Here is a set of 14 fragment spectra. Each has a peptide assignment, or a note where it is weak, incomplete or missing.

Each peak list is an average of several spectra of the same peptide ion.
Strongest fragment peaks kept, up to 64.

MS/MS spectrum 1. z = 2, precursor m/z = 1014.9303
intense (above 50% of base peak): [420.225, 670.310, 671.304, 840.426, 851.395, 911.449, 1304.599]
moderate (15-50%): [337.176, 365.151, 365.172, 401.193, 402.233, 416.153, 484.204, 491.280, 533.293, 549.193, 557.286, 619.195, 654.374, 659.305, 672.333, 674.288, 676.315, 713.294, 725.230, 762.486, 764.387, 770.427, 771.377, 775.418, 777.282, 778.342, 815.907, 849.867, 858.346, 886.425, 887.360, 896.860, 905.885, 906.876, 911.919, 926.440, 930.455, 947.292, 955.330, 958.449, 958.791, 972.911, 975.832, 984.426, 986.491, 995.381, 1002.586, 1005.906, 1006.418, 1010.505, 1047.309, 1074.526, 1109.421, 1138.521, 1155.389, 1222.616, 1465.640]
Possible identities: {"SMQSMC[Carbamidomethyl]ETYAAVSYIC[Carbamidomethyl]K": "90%"}
Monoisotopic mass: 2027.8461 Da
Intensity explained: 32%
Fragment matches: 670.310 y_5 | 911.449 y_8 | 671.304 y_5 iso1 | 420.225 y_3 | 1304.599 y_11 | 840.426 y_7 | 905.885 y_15++ | 416.153 b_4-H2O | 1006.418 precursor-NH3++ | 955.330 b_8 | 1074.526 y_9 | 896.860 y_15-H2O++ | 1005.906 precursor-H2O++ | 725.230 b_6

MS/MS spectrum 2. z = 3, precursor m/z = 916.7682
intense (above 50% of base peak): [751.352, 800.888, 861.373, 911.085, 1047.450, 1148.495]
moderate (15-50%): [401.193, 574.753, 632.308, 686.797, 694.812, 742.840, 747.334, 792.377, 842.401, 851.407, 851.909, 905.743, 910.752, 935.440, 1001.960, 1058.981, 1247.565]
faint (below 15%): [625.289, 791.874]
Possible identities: {"QAEGYDDKGPVIDIVTWNDGDVWR": "90%"}
Monoisotopic mass: 2747.2827 Da
Intensity explained: 91%
Fragment matches: 911.085 precursor-NH3+++ | 861.373 y_7 | 1148.495 y_9 | 1047.450 y_8 | 751.352 b_14++ | 800.888 b_15++ | 747.334 y_6 | 851.909 b_16++ iso1 | 694.812 b_13++ | 910.752 precursor-H2O+++ | 851.407 b_16++ | 742.840 b_14-NH3++ | 842.401 b_16-H2O++ | 632.308 y_5 | 1247.565 y_10 | 792.377 b_15-NH3++ | 574.753 y_9++ | 935.440 b_17-H2O++ | 1058.981 b_19++ | 791.874 b_15-H2O++

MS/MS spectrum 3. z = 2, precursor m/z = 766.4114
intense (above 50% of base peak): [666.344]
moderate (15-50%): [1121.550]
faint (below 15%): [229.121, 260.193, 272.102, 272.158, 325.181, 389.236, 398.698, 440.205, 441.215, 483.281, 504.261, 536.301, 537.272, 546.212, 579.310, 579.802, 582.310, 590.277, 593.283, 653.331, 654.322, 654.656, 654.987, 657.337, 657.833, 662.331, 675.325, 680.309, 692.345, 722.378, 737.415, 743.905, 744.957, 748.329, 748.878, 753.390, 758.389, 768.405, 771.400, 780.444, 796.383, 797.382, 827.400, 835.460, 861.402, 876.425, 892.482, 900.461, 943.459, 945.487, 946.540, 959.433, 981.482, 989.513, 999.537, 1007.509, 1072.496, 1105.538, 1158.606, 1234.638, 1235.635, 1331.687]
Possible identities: {"SLPLNDGLWFEIK": "99%"}
Monoisotopic mass: 1530.8082 Da
Intensity explained: 65%
Fragment matches: 666.344 y_11++ | 1121.550 y_9 | 892.482 y_7 | 1331.687 y_11 | 657.833 y_11-NH3++ | 1007.509 y_8 | 440.205 internal-PLND | 1235.635 y_10 iso1 | 722.378 y_5 | 1234.638 y_10 | 536.301 y_4 | 260.193 y_2 | 389.236 y_3 | 325.181 internal-PLN | 835.460 y_6 | 657.337 y_11-H2O++ | 504.261 y_8++ | 441.215 internal-PLND iso1 | 680.309 b_7-NH3

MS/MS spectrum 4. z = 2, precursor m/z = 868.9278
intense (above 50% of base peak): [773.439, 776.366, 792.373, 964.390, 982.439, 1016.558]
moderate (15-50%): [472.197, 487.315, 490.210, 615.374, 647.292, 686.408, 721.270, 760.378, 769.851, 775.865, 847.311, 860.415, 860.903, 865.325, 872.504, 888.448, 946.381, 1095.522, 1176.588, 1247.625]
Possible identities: {"SVSSEAC[Carbamidomethyl]GSVSAQNLLK": "99%"}
Monoisotopic mass: 1735.8411 Da
Intensity explained: 66%
Fragment matches: 773.439 y_7 | 1016.558 y_10 | 776.366 y_15++ iso1 | 964.390 b_10 | 775.865 y_15++ | 872.504 y_8 | 1176.588 y_11 | 1247.625 y_12 | 472.197 b_5-H2O | 686.408 y_6 | 615.374 y_5 | 946.381 b_10-H2O | 847.311 b_9-H2O | 490.210 b_5 | 721.270 b_7 | 487.315 y_4 | 865.325 b_9

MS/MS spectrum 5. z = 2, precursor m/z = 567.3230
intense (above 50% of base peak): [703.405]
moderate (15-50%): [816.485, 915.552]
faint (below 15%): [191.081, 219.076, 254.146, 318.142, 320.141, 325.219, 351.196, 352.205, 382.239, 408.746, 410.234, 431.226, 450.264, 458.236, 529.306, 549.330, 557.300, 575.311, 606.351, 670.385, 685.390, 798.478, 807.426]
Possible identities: {"SMVLPGVVGFK": "99%"}
Monoisotopic mass: 1132.6315 Da
Intensity explained: 92%
Fragment matches: 703.405 y_7 | 816.485 y_8 | 915.552 y_9 | 318.142 b_3 | 219.076 b_2 | 450.264 y_4 | 606.351 y_6 | 351.196 y_3 | 352.205 y_7++ | 557.300 internal-PGVVGF | 191.081 a_2 | 410.234 internal-PGVVG | 431.226 b_4 | 549.330 y_5 | 254.146 internal-PGV | 408.746 y_8++

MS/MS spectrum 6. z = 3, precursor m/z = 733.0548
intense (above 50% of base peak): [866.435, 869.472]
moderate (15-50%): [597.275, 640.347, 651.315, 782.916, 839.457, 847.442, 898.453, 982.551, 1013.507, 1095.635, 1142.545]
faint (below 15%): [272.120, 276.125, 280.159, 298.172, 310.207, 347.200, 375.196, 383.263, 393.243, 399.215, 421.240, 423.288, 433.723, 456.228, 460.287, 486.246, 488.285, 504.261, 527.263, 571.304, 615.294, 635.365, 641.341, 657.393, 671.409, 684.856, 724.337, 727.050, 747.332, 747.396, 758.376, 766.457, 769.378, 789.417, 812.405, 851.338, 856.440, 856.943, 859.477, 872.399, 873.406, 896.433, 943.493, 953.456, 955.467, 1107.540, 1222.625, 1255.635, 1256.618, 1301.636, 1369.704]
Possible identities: {"STTLTEPVIIEFPELAGHSR": "99%"}
Monoisotopic mass: 2196.1426 Da
Intensity explained: 37%
Fragment matches: 866.435 y_8 | 782.916 y_14++ | 1013.507 y_9 | 640.347 y_6 | 1142.545 y_10 | 847.442 y_15++ | 1256.618 y_11 iso1 | 769.378 y_7 | 456.228 y_4 | 527.263 y_5 | 486.246 b_5-H2O | 272.120 b_3-H2O | 310.207 internal-PVI | 1255.635 y_11 | 727.050 precursor-H2O+++ | 423.288 internal-PVII | 433.723 y_8++ | 504.261 b_5 | 615.294 b_6-H2O | 684.856 y_12++ | 641.341 y_6 iso1

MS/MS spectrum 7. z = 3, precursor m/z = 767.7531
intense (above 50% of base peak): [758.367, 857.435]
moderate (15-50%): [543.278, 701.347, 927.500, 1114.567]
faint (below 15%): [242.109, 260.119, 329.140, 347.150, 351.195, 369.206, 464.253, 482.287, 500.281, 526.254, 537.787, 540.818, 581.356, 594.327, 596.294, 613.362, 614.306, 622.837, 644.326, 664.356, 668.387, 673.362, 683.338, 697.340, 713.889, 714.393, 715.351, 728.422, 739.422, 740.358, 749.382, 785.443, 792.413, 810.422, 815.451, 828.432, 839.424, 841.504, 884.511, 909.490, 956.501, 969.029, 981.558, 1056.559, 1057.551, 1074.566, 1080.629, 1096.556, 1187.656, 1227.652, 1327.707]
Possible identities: {"TSASPVATIVFLGTVVGGTPSSPR": "99%"}
Monoisotopic mass: 2300.2376 Da
Intensity explained: 74%
Fragment matches: 758.367 y_8 | 857.435 y_9 | 701.347 y_7 | 1114.567 y_12 | 927.500 b_10 | 828.432 b_9 | 956.501 y_10 | 715.351 b_8 | 347.150 b_4 | 1074.566 b_11 | 810.422 b_9-H2O | 644.326 y_6 | 697.340 b_8-H2O | 614.306 b_7 | 909.490 b_10-H2O | 1057.551 y_11 | 740.358 y_8-H2O | 581.356 internal-PVATIV | 1056.559 b_11-H2O | 1096.556 y_12-H2O | 839.424 y_9-H2O | 482.287 internal-PVATI | 242.109 b_3-H2O | 596.294 b_7-H2O | 329.140 b_4-H2O | 1227.652 y_13 | 369.206 internal-PVAT | 1327.707 b_14-H2O | 683.338 y_7-H2O | 969.029 y_20-H2O++ | 526.254 y_5-NH3 | 260.119 b_3 | 1187.656 b_12

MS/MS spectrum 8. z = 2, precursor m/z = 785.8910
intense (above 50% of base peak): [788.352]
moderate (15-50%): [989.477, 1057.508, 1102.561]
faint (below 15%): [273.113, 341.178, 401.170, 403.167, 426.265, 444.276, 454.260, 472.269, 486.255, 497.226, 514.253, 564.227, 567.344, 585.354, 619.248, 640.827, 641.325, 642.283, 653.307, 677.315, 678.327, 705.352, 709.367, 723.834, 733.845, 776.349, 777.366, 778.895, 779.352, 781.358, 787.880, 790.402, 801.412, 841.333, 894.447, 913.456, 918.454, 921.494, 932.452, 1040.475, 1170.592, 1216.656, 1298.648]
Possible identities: {"SGQQIYIQYDLDK": "99%"}
Monoisotopic mass: 1569.7675 Da
Intensity explained: 36%
Fragment matches: 1057.508 y_8 | 894.447 y_7 | 401.170 b_4 | 1170.592 y_9 | 514.253 b_5 | 653.307 y_5 | 781.358 y_6 | 677.315 b_6 | 486.255 a_5 | 1298.648 y_10 | 790.402 b_7 | 497.226 b_5-NH3 | 705.352 y_11-NH3++ | 678.327 b_6 iso1 | 777.366 precursor-NH3++ | 273.113 b_3 | 733.845 y_12-NH3++ | 918.454 b_8 | 1040.475 y_8-NH3 | 641.325 y_10-NH3++ | 640.827 y_10-H2O++

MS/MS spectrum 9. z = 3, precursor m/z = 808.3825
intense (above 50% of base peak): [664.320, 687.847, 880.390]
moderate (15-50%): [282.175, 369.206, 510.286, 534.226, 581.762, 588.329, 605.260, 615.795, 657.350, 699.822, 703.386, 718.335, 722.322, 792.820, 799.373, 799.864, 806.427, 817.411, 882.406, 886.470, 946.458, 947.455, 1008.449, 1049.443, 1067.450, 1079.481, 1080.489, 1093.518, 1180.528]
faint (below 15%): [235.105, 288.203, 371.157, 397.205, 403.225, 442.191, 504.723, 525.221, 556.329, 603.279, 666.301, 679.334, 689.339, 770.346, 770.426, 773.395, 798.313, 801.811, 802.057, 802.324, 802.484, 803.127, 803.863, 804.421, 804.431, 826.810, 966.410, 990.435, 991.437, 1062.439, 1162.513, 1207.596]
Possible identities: {"QEGQEKDPATLFAQASGMMDLR": "90%"}
Monoisotopic mass: 2422.1257 Da
Intensity explained: 33%
Fragment matches: 880.390 y_8 | 722.322 y_6 | 1008.449 y_9 | 1067.450 b_10-NH3 | 605.260 y_11-NH3++ | 799.864 b_15-NH3++ iso1 | 799.373 b_15-NH3++ | 699.822 b_13-NH3++ | 1180.528 b_11-NH3 | 534.226 b_10-NH3++ | 1079.481 y_10 | 798.313 b_7-NH3 | 966.410 b_9-NH3 | 288.203 y_2 | 991.437 y_9-H2O iso1 | 504.723 y_9++ | 990.435 y_9-H2O | 403.225 y_3

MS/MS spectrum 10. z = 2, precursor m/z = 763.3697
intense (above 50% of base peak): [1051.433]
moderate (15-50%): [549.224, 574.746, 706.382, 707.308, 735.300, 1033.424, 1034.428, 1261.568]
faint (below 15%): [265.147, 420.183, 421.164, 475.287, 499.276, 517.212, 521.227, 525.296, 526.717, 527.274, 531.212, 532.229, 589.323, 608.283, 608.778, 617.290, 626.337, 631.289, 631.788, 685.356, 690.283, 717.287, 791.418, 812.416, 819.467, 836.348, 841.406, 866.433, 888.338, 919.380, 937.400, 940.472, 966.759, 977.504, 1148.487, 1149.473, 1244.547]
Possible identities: {"SGFEGAWTTNPLVF": "99%"}
Monoisotopic mass: 1524.7249 Da
Intensity explained: 65%
Fragment matches: 1051.433 b_10 | 549.224 b_6 | 735.300 b_7 | 1261.568 b_12 | 1034.428 b_10-H2O iso1 | 1033.424 b_10-H2O | 707.308 a_7 | 421.164 b_4 | 1148.487 b_11 | 919.380 b_9-H2O | 475.287 y_4 | 836.348 b_8 | 265.147 y_2 | 1149.473 b_11 iso1 | 977.504 y_8 | 1244.547 b_12-NH3 | 531.212 b_6-H2O | 937.400 b_9 | 521.227 a_6 | 589.323 y_5 | 717.287 b_7-H2O | 791.418 y_7

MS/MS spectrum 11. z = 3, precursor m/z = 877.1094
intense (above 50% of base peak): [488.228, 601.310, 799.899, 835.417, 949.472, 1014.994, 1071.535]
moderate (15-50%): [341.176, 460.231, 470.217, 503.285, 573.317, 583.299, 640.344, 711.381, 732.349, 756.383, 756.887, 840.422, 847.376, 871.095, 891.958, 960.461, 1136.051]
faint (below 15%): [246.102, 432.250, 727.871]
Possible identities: {"SGTLEIMDIASGSLTEAIEAHAGSIR": "99%"}
Monoisotopic mass: 2628.3065 Da
Intensity explained: 100%
Fragment matches: 1014.994 y_20++ | 488.228 b_5 | 835.417 y_17++ | 601.310 b_6 | 949.472 y_19++ | 1071.535 y_21++ | 799.899 y_16++ | 891.958 y_18++ | 470.217 b_5-H2O | 847.376 b_8 | 1136.051 y_22++ | 583.299 b_6-H2O | 732.349 b_7 | 756.887 y_15++ iso1 | 756.383 y_15++ | 960.461 b_9 | 711.381 y_7 | 840.422 y_8 | 640.344 y_6 | 871.095 precursor-H2O+++ | 460.231 a_5 | 341.176 b_4-H2O | 573.317 a_6 | 503.285 y_5 | 246.102 b_3 | 727.871 y_14++ | 432.250 y_4

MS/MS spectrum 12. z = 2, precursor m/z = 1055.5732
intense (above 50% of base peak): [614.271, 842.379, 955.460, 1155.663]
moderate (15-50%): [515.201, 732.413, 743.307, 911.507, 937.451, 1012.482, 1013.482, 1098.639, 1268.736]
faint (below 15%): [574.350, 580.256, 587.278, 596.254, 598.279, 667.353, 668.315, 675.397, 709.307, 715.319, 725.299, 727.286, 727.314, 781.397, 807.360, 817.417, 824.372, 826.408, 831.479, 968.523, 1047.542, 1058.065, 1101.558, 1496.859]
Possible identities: {"SSNPEVEVIGPAVVGTTNVLK": "99%"}
Monoisotopic mass: 2109.1317 Da
Intensity explained: 83%
Fragment matches: 842.379 b_8 | 1155.663 y_12 | 955.460 b_9 | 614.271 b_6 | 743.307 b_7 | 1098.639 y_11 | 911.507 y_18++ | 732.413 y_7 | 515.201 b_5 | 1012.482 b_10 | 1268.736 y_13 | 937.451 b_9-H2O | 831.479 y_8 | 725.299 b_7-H2O | 667.353 internal-PEVEVI | 675.397 y_6 | 596.254 b_6-H2O | 824.372 b_8-H2O | 715.319 a_7 | 968.523 y_19++ | 1496.859 y_15 | 574.350 y_5

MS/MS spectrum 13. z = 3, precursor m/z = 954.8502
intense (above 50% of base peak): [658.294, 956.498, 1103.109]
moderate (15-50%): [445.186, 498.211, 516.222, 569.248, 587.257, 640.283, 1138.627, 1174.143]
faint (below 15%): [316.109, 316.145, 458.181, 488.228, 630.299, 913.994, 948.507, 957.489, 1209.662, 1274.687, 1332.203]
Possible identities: {"SLDEAAAPLVAFLQNPQLVQELRPDK": "60%"}
Fragment matches: 1103.109 y_19++ | 658.294 b_7 | 587.257 b_6 | 516.222 b_5 | 640.283 b_7-H2O | 1138.627 y_20++ | 1174.143 y_21++ | 569.248 b_6-H2O | 445.186 b_4 | 498.211 b_5-H2O | 488.228 a_5 | 316.145 b_3 | 948.507 y_16++ | 1209.662 y_22++ | 630.299 a_7 | 316.109 internal-DEA

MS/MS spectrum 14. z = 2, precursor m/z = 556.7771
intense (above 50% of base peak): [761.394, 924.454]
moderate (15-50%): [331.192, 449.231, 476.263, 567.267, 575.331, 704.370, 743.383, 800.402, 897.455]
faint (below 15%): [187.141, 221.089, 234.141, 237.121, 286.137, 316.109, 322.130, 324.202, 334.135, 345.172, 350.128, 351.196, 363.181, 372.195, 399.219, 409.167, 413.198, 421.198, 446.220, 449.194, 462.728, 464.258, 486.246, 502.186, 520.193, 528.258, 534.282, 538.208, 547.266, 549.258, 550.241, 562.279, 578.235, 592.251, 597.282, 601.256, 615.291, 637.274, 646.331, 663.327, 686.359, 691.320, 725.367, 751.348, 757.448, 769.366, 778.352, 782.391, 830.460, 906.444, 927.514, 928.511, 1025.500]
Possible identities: {"STYGEVLESK": "99%"}
Monoisotopic mass: 1111.5397 Da
Intensity explained: 56%
Fragment matches: 761.394 y_7 | 924.454 y_8 | 743.383 y_7-H2O | 575.331 y_5 | 476.263 y_4 | 704.370 y_6 | 363.181 y_3 | 372.195 y_7-H2O++ | 462.728 y_8++ | 345.172 y_3-H2O | 350.128 internal-YGE | 234.141 y_2 | 334.135 b_3-H2O | 449.194 internal-YGEV | 520.193 b_5-H2O | 906.444 y_8-H2O | 286.137 internal-GEV | 399.219 internal-GEVL | 1025.500 y_9 | 637.274 b_6 | 409.167 b_4 | 538.208 b_5 | 686.359 y_6-H2O | 221.089 internal-YG | 322.130 internal-TYG

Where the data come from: This one is from Zea mays. Fragmentation mode: CID.